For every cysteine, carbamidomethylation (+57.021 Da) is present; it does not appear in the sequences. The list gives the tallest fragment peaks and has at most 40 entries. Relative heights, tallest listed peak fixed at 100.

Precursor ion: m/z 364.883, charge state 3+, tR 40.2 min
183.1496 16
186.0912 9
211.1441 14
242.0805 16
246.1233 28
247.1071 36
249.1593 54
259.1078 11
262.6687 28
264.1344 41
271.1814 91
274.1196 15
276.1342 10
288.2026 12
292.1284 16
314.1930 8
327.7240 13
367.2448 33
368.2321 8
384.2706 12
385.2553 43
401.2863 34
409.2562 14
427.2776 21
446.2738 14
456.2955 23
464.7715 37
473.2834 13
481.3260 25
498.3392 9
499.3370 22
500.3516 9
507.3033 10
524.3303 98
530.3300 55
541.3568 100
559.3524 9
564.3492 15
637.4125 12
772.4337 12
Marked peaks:
IP-CO internal 183.1496
IP internal 211.1441
b2-NH3+ 259.1078
y4-NH3++ 262.6687
QY-CO internal 264.1344
y4++ 271.1814
b2+ 276.1342
QY internal 292.1284
y2-NH3+ 314.1930
y5++ 327.7240
PLR internal 367.2448
y6++ 409.2562
y3-NH3+ 427.2776
y7-NH3++ 464.7715
y7++ 473.2834
y4-NH3+ 524.3303
y4+ 541.3568
y5-NH3+ 637.4125
Call: FQYIPLRR [confident]
PTMs: none
Elemental formula: C52H81N15O11
Explained intensity: 55%
Backbone bonds with an ion: 4 of 7
Protein: Cilia- and flagella-associated protein 61 N-terminal domain-containing protein (LMXM_26_0650, E9AY44)
Position in protein: 413-420
Neutral mass: 1091.627 Da
Residues whose order the peaks leave open: P5-R8

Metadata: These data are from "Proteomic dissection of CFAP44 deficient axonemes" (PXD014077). The sample analysed here came from Leishmania mexicana MHOM/GT/2001/U1103. Sample conditions: strain: MHOM/GT/2001/U1103 Cas9 T7; material: flagellar skeletons (axonemes) of promastigotes; genotype: parental (Cas9 T7); extract: detergent- and salt-insoluble flagellar skeleton fraction. Cleavage enzyme: trypsin. Fragmentation: HCD; instrument: Q Exactive.